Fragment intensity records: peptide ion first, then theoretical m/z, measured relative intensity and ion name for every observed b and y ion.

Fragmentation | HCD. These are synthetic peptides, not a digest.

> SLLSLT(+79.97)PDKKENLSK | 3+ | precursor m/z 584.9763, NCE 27
(147.11 : 2) (y1)
(201.12 : 40) (b2)
(234.14 : 2) (y2)
(314.21 : 5) (b3)
(423.76 : 2) (y7(2+))
(461.27 : 1) (y4)
(529.80 : 6) (y9(2+))
(590.31 : 1) (y5)
(620.30 : 2) (y10(2+))
(676.84 : 7) (y11(2+))
(703.85 : 1) (b12(2+))
(718.41 : 1) (y6)
(720.36 : 55) (y12(2+))
(776.90 : 100) (y13(2+))
(833.44 : 2) (y14(2+))
(846.50 : 2) (y7)
(1058.58 : 6) (y9)

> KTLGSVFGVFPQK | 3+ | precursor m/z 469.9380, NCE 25
(147.11 : 5) (y1)
(230.15 : 2) (b2)
(260.15 : 11) (y4(2+))
(275.17 : 3) (y2)
(309.68 : 3) (y5(2+))
(338.19 : 2) (y6(2+))
(343.23 : 1) (b3)
(367.22 : 2) (b7(2+))
(372.22 : 70) (y3)
(395.73 : 4) (b8(2+))
(400.26 : 2) (b4)
(411.73 : 31) (y7(2+))
(487.29 : 29) (b5)
(519.29 : 68) (y4)
(586.36 : 100) (b6)
(618.36 : 18) (y5)
(675.38 : 95) (y6)
(733.42 : 8) (b7)
(790.45 : 24) (b8)
(822.45 : 27) (y7)
(889.51 : 9) (b9)
(1036.58 : 2) (b10)

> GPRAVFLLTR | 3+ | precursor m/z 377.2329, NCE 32
(155.08 : 1) (b2)
(175.12 : 39) (y1)
(195.13 : 2) (y3(2+))
(276.17 : 42) (y2)
(311.18 : 10) (b3)
(382.22 : 12) (b4)
(389.25 : 100) (y3)
(481.29 : 36) (b5)
(502.33 : 47) (y4)
(628.36 : 50) (b6)
(649.40 : 10) (y5)
(741.44 : 8) (b7)

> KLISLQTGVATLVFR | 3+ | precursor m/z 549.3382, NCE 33
(175.12 : 17) (y1)
(242.19 : 3) (b2)
(267.67 : 2) (y4(2+))
(322.19 : 19) (y2)
(342.23 : 6) (b6(2+))
(355.27 : 13) (b3)
(392.75 : 2) (b7(2+))
(403.25 : 1) (y7(2+))
(421.26 : 55) (y3)
(442.30 : 11) (b4)
(534.34 : 47) (y4)
(555.39 : 24) (b5)
(635.39 : 75) (y5)
(683.45 : 16) (b6)
(706.42 : 100) (y6)
(784.49 : 4) (b7)
(805.49 : 19) (y7)
(841.51 : 37) (b8)
(862.51 : 22) (y8)
(940.58 : 15) (b9)
(963.56 : 17) (y9)
(1011.62 : 3) (b10)

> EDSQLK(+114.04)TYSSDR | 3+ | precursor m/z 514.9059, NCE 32
(175.12 : 19) (y1)
(245.08 : 7) (b2)
(290.15 : 4) (y2)
(314.14 : 2) (y5(2+))
(377.18 : 20) (y3)
(460.17 : 5) (b4)
(464.21 : 100) (y4)
(485.73 : 14) (y7(2+))
(542.28 : 4) (y8(2+))
(573.25 : 7) (b5)
(627.27 : 65) (y5)
(649.82 : 2) (y10(2+))
(728.32 : 72) (y6)
(970.46 : 6) (y7)
(1083.54 : 4) (y8)

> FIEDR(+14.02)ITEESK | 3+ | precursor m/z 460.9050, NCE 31
(147.11 : 12) (y1)
(234.14 : 28) (y2)
(261.16 : 4) (b2)
(363.19 : 4) (y3)
(438.74 : 7) (y7(2+))
(492.23 : 2) (y4)
(496.26 : 15) (y8(2+))
(560.78 : 100) (y9(2+))
(593.28 : 4) (y5)
(617.32 : 48) (y10(2+))
(706.36 : 2) (y6)

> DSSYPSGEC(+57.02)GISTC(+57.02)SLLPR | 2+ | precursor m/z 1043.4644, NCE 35
(175.12 : 39) (y1)
(203.07 : 8) (b2)
(272.17 : 84) (y2)
(290.10 : 14) (b3)
(385.26 : 27) (y3)
(498.34 : 6) (y4)
(585.37 : 12) (y5)
(745.40 : 18) (y6)
(817.39 : 75) (y15(2+))
(846.45 : 27) (y7)
(898.92 : 8) (y16(2+))
(933.48 : 100) (y8)
(1046.57 : 12) (y9)
(1103.59 : 45) (y10)
(1263.62 : 39) (y11)
(1392.66 : 8) (y12)
(1449.68 : 12) (y13)
(1536.71 : 10) (y14)
(1633.77 : 20) (y15)

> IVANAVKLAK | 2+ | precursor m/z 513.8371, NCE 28
(147.11 : 22) (y1)
(213.16 : 68) (b2)
(218.15 : 5) (y2)
(284.20 : 11) (b3)
(331.23 : 5) (y3)
(372.24 : 5) (y7(2+))
(398.24 : 3) (b4)
(407.76 : 45) (y8(2+))
(457.30 : 44) (y9(2+))
(459.33 : 7) (y4)
(469.28 : 4) (b5)
(558.40 : 10) (y5)
(568.35 : 2) (b6)
(629.43 : 11) (y6)
(696.44 : 1) (b7)
(743.48 : 20) (y7)
(809.52 : 2) (b8)
(814.51 : 100) (y8)
(880.56 : 2) (b9)
(913.58 : 10) (y9)